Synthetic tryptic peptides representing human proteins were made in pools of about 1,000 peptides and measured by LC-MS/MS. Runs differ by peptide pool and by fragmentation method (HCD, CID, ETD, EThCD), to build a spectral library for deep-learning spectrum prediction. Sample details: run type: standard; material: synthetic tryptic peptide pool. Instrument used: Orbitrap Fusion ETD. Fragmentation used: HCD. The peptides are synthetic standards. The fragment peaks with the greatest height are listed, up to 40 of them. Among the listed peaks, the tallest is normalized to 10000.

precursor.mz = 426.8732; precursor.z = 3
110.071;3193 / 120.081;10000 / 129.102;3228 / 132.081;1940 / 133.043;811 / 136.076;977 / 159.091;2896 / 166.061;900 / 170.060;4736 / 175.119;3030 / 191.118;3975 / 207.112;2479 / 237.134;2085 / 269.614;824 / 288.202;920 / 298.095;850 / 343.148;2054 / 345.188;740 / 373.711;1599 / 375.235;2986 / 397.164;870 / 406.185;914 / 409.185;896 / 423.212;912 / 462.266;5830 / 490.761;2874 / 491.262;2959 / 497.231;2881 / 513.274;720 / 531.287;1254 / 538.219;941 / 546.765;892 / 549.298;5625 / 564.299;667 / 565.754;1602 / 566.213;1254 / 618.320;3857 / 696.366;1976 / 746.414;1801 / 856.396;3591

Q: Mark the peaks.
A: y1 +R at 175.119 | y2 +L at 288.202 | y3 +S at 375.235 | y4 +S at 462.266 | y5 +S at 549.298 | y6 +F at 696.366 | y7 +C[Carbamidomethyl] at 856.396 | y8(2+) +H at 497.231 | y9(2+) +V at 546.765 | b3 +WVH at 423.212 | y5-18 at 531.287 | int VH at 237.134 | int HC[Carbamidomethyl] at 298.095 | int VHC[Carbamidomethyl] at 397.164 | imm H at 110.071 | imm F at 120.081 | imm C(cam) at 133.043 | imm W at 159.091

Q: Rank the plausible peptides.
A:
1. WVHC[Carbamidomethyl]FSSSLR (0.99)